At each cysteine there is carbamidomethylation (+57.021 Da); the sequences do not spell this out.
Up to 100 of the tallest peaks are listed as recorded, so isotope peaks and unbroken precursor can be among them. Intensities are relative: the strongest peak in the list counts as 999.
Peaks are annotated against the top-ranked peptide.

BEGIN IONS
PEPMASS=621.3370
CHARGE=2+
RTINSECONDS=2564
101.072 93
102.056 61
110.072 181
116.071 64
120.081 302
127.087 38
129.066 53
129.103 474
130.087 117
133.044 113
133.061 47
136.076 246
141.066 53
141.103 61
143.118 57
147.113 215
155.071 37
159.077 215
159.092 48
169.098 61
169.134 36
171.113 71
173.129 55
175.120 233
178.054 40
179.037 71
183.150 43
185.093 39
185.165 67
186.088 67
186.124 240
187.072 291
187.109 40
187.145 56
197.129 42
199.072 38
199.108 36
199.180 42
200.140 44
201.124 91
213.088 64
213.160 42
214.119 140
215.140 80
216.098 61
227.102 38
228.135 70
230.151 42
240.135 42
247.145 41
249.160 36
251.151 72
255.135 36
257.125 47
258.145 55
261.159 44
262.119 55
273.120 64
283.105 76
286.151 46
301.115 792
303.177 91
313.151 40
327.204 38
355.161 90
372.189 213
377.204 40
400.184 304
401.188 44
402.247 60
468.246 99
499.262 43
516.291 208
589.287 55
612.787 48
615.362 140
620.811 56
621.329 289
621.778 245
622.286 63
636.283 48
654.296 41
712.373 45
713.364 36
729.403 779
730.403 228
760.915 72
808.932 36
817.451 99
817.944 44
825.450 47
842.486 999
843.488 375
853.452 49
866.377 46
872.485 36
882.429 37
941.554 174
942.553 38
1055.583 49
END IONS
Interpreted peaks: 175.120 -> y1+ +R | 303.177 -> y2+ +Q | 402.247 -> y3+ +V | 516.291 -> y4+ +N | 615.362 -> y5+ +V | 729.403 -> y6+ +N | 842.486 -> y7+ +I | 941.554 -> y8+ +V | 187.072 -> b2+ +DA | 301.115 -> b3+ +N | 400.184 -> b4+ +V | 286.151 -> y2-NH3+ | 499.262 -> y4-NH3+ | 712.373 -> y6-NH3+ | 283.105 -> b3-H2O+ | 159.077 -> a2+ | 273.120 -> a3+ | 372.189 -> a4+ | 185.165 -> VI-CO internal | 186.088 -> AN internal | 186.124 -> NV-CO internal | 200.140 -> IN-CO internal | 213.160 -> VI internal | 214.119 -> NV internal | 228.135 -> IN internal | 327.204 -> NVI internal | 101.072 -> imm. Q | 401.188 -> b4+ iso1 | 730.403 -> y6+ iso1 | 843.488 -> y7+ iso1 | 942.553 -> y8+ iso1
First choice: DANVINVNVQR [0.99]
PTMs: none
Molecular formula: C51H88N18O18
Calculated monoisotopic mass: 1240.6524 Da
Mass error: +5.7 ppm
Intensity explained: 54%
Cleavages seen: 9 of 10
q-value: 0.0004
Neutral mass: 1240.659 Da

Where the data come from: Proteins were subjected to digestion with trypsin. Precursors were fragmented using HCD; instrument: Q Exactive.